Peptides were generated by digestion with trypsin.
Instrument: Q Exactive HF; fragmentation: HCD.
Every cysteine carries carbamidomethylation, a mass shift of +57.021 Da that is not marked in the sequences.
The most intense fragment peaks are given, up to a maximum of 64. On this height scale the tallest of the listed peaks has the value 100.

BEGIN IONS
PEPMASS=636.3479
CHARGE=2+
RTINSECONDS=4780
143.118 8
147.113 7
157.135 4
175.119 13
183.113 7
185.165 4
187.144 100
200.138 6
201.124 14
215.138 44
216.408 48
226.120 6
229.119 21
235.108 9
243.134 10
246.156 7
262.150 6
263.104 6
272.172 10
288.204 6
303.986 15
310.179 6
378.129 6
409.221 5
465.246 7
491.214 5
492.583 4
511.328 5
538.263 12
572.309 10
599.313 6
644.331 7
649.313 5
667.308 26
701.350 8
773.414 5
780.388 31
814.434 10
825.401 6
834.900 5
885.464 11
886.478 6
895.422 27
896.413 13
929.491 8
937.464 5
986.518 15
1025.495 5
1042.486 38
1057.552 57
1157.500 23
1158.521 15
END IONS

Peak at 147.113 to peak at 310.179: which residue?
The gap equals 163.066 and corresponds to tyrosine (Y), which has a residue mass of 163.063.

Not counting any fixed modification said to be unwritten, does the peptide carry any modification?
No reportable modification.

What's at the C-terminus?
Lysine (K)

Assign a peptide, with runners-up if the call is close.
TIATALEYVYK 0.99

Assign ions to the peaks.
y1 at 147.11; a2 at 187.14; b2 at 215.14; y2 at 310.18; y4 at 572.31; y5 at 701.35; y6 at 814.43; y7 at 885.46; y8 at 986.52; y9 at 1057.55
Likely also present: IDFDLEEYAR/2 at m/z 635.80, with y1 at 175.12; b2 at 229.12; y2 at 246.16; y3 at 409.22; b4 at 491.21; y4 at 538.26; y5 at 667.31; y6 at 780.39; y8 at 1042.49